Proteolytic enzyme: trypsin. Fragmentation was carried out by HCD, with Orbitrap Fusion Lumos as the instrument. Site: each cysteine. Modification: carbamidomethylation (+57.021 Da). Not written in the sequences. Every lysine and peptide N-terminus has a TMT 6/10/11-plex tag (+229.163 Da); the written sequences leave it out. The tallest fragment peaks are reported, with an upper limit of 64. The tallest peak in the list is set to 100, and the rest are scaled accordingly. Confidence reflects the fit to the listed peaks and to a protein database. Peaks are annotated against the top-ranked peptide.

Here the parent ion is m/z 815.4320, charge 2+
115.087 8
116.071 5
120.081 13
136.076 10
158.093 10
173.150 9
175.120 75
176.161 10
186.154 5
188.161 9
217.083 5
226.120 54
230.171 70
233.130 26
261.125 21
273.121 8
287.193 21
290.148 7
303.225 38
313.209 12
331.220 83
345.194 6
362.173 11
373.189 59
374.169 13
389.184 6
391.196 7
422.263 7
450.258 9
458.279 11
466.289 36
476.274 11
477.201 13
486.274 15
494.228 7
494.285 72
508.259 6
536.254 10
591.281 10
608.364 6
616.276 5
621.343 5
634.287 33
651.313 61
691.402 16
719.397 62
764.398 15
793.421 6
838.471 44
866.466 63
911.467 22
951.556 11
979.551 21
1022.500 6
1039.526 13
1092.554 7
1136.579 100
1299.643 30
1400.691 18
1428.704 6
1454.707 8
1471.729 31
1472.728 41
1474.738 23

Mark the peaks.
y9 at 1136.579; b1 at 331.220; y1 at 175.120; b2 at 494.285; whole tag at 230.171; b5 at 866.466; b4 at 719.397; y5 at 651.313; y3-H2O at 373.189; int(PQ) at 226.120; a5 at 838.471; a1 at 303.225; a2 at 466.289; y5-NH3 at 634.287; y10 at 1299.643; int(YP-CO) at 233.130; y7 at 911.467; b6 at 979.551; int(YP) at 261.125; a4 at 691.402; int(PQFI) at 486.274; y6 at 764.398; int(PYTD) at 477.201; y3-NH3 at 374.169; immonium F at 120.081; y8 at 1039.526; a6 at 951.556; int(PYT) at 362.173; b2-H2O at 476.274; y1-NH3 at 158.093; immonium Y at 136.076; y4-H2O at 536.254; y2-NH3 at 273.121; y3 at 391.196; y2 at 290.148; y8-NH3 at 1022.500; int(YPQ) at 389.184; int(TD) at 217.083

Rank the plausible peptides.
TYPQFIPYTDR (prob. 99%)

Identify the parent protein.
NADH-quinone oxidoreductase subunit D (nuoD, Q24UB8), residues 60 to 70.

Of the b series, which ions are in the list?
b1, b2, b4, b5 and b6.